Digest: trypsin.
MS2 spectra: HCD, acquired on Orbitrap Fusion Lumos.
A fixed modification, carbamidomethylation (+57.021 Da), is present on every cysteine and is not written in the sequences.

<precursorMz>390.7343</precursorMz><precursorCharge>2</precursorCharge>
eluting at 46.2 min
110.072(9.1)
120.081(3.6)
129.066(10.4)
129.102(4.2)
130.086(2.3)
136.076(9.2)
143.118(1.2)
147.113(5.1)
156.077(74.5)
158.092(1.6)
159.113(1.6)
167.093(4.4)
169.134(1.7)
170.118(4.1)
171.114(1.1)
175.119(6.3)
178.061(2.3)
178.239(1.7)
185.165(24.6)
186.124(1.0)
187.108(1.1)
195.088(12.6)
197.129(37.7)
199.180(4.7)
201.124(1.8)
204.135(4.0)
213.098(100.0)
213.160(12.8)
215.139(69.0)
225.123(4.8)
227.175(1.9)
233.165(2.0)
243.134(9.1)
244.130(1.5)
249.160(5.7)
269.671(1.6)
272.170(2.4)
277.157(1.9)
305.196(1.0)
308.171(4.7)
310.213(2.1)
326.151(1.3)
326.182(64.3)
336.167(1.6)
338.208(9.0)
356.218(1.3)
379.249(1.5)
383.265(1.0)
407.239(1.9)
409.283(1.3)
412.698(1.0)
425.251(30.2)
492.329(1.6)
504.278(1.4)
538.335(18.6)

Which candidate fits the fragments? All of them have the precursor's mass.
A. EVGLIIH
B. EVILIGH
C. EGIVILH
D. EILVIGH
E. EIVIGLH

EILVIGH, choice D.

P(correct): 98%
Assignments: 213.098 y(2), 156.077 y(1), 215.139 a(2), 326.182 y(3), 425.251 y(4), 185.165 internal-LV-CO, 538.335 y(5), 213.160 internal-LV, 195.088 y(2)-H2O, 243.134 b(2), 110.072 immonium H, 338.208 b(3)-H2O, 225.123 b(2)-H2O, 308.171 y(3)-H2O, 199.180 internal-IL-CO, 227.175 internal-IL, 407.239 y(4)-H2O, 269.671 y(5)++, 356.218 b(3), 143.118 internal-IG-CO, 171.114 internal-IG, 383.265 internal-LVIG